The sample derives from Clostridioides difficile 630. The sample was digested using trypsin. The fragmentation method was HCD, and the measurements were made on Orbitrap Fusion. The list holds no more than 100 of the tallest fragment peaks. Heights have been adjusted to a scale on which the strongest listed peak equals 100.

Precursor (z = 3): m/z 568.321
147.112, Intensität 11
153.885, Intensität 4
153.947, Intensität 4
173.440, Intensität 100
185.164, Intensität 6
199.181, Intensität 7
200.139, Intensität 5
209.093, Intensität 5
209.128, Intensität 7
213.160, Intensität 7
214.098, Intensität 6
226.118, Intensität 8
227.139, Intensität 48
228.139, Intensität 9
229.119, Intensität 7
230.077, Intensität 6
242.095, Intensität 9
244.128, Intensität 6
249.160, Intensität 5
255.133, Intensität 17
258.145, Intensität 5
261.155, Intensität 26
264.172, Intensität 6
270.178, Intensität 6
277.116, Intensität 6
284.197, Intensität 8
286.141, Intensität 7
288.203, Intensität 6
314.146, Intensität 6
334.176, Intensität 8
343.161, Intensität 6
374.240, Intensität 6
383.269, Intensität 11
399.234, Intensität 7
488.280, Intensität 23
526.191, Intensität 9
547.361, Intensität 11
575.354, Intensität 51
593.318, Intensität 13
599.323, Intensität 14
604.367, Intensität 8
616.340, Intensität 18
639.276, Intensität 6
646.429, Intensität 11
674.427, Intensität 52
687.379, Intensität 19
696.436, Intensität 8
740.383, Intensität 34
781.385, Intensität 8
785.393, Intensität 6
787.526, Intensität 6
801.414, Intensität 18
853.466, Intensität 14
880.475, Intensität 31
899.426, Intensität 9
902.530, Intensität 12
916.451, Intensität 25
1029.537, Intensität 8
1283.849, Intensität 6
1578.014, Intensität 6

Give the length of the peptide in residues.
Residues: 15.

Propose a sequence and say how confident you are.
KYIGLVLDNAQNINK
Match confidence: 99%

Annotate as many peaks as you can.
147.11 y1, 244.13 y2-NH3, 261.16 y2, 264.17 a2, 270.18 int(GLV), 284.20 int(IGL), 314.15 int(NAQ), 334.18 int(YIG), 343.16 int(LDN), 374.24 y3, 488.28 y4, 547.36 a5, 575.35 b5, 599.32 y5-NH3, 616.34 y5, 646.43 a6, 674.43 b6, 687.38 y6, 801.41 y7, 899.43 y8-NH3, 902.53 b8, 916.45 y8, 1029.54 y9

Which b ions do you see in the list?
b5, b6 and b8.

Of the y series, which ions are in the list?
y1, y2, y3, y4, y5, y6, y7, y8 and y9.